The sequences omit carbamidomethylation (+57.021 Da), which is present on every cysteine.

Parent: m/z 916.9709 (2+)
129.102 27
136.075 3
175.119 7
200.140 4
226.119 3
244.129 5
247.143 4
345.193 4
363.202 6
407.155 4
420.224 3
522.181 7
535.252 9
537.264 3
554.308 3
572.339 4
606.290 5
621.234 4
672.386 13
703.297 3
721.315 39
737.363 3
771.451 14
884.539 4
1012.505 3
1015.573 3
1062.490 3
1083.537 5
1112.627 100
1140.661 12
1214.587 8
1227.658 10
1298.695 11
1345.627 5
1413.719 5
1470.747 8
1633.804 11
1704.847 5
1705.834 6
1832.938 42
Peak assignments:
mz,ion
175.119,y1 +R
672.386,y5
771.451,y6 +V
884.539,y7 +I
1015.573,y8 +M
1112.627,y9 +P
1227.658,y10 +D
1298.695,y11 +A
1413.719,y12 +D
1470.747,y13 +G
1633.804,y14 +Y
1704.847,y15 +A
200.140,b2 +KA
363.202,b3 +Y
420.224,b4 +G
535.252,b5 +D
606.290,b6 +A
721.315,b7 +D
1062.490,b10 +PMI
554.308,y4-NH3
345.193,b3-H2O
703.297,b7-H2O
1832.938,precursor
407.155,AYGD internal
136.075,imm Y
Leading candidate: KAYGDADPMIVTPWLR
Certainty: near certain
Not ruled out: n/a
PTMs: none
Molecular formula: C84H129N21O23S
Monoisotopic mass: 1831.9291 Da
Mass error: -1.0 ppm
Share of listed intensity explained: 77%
Bonds covered: 12 of 15
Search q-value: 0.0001
Protein match: ATP phosphoribosyltransferase (hisG, A0A060HMB2)
Position in protein: 146-161
Taxon: Nitrososphaera viennensis
Residues the ladder does not order: T12-L15

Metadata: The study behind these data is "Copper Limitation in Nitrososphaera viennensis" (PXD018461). Source species: Nitrososphaera viennensis EN76. Peptides were produced with trypsin as the protease. MS/MS acquired on Q Exactive Plus. Charge deconvolution was applied to those fragments whose charge was readable.